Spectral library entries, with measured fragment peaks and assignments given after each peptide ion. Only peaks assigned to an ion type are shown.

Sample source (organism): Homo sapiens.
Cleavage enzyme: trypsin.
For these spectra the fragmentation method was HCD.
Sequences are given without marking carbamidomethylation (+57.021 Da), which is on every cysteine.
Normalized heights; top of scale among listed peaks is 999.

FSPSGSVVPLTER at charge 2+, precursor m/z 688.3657
  615.347 [999] y5
  1044.571 [507] y10
  571.315 [489] y11²⁺
  714.415 [435] y6
  957.537 [428] y9
  120.081 [427] Imm-F
  175.119 [368] y1
  1141.624 [225] y11
  813.484 [211] y7
  207.113 [188] a2
  329.147 [179] internal-SPSG
  428.215 [170] internal-PSGSV
  900.516 [163] y8
  527.284 [158] internal-PSGSVV
  242.114 [98] internal-PSG
  224.104 [94] internal-PSG-H2O
  401.183 [93] b4-H2O
  562.310 [89] y11-H2O²⁺
  1054.557 [73] b11-H2O
  235.109 [70] b2
Certainty: 99%